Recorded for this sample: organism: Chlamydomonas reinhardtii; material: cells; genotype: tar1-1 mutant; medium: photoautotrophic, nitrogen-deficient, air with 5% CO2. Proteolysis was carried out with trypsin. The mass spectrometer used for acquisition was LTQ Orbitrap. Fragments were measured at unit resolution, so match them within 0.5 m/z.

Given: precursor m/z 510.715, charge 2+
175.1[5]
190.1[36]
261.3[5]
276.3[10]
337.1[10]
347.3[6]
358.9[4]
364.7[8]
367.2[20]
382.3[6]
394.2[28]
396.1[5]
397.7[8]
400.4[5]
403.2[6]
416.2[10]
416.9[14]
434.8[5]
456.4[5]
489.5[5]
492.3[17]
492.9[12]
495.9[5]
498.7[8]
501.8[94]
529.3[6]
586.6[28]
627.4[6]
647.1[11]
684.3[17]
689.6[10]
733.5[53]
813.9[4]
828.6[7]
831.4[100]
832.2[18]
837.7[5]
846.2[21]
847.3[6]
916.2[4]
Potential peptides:
1. [Acetyl]-M[Oxidation]FGLS[Phospho]ATR | 0.98
Chemical formula: C40H66N11O16PS
Calculated mass: 1019.4147 Da
Intensity explained: 72%
Bond coverage: 6 of 7
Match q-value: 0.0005
Observed mass: 1019.415 Da
Order taken from the database: L4-S5
Ion assignments:
- y1 +R, 175.1
- y2 +T, 276.3
- y3 +A, 347.3
- y5 +LS[Phospho], 627.4
- y6 +G, 684.3
- y7 +F, 831.4
- b1 +[Acetyl]-M[Oxidation], 190.1
- b2 +F, 337.1
- b3 +G, 394.2
- b7, 846.2
- y5-H3PO4, 529.3
- y6-H3PO4, 586.6
- y7-H3PO4, 733.5
- y7-H3PO4²⁺, 367.2
- y4-H3PO4 or y7²⁺, 416.2
- p-H2O²⁺, 501.8
- b7 iso1, 847.3